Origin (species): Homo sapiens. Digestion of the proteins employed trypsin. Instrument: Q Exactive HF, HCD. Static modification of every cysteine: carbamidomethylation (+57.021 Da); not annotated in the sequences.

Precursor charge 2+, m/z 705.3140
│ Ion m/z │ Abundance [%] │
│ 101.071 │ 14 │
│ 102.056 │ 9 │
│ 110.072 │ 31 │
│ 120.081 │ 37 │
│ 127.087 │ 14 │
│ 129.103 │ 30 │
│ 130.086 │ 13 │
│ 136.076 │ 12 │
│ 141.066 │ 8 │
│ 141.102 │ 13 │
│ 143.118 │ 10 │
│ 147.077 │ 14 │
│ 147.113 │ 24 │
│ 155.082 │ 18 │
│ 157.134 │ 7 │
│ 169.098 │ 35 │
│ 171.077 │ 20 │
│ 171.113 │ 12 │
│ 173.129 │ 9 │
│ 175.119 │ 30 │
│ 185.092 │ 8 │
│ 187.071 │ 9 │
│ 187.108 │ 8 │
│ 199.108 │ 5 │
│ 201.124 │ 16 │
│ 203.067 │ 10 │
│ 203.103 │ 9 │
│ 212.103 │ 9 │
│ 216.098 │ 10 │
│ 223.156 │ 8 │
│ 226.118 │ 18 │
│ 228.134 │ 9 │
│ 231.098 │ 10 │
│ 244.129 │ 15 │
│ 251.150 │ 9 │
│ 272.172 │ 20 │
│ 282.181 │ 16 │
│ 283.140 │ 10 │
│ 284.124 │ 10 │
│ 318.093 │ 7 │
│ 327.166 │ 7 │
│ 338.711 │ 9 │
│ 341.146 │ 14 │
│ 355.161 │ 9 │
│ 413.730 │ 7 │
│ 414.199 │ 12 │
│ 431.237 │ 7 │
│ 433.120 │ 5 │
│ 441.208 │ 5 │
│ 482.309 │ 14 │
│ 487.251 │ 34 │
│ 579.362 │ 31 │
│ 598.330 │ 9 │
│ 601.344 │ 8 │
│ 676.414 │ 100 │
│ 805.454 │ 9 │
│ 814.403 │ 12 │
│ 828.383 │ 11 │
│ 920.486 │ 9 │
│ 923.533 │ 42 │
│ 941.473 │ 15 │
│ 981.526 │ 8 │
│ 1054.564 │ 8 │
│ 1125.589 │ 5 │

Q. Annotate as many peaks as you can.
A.
| m/z | ion |
|---|---|
| 102.056 | immonium E |
| 175.119 | y1 |
| 272.172 | y2 |
| 318.093 | internal-DSD |
| 338.711 | y6(2+) |
| 433.120 | internal-DSDD |
| 482.309 | y4 |
| 579.362 | y5 |
| 676.414 | y6 |
| 805.454 | y7 |
| 920.486 | y8 |

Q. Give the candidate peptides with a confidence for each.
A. GDSDDDEPPPLPR
P(correct): 0.99

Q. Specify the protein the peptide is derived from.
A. Membrane-associated progesterone receptor component 1 (PGRMC1, O00264), residues 55 to 67.

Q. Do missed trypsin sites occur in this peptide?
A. No missed sites.

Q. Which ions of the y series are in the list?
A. y1, y2, y4, y5, y6, y7 and y8.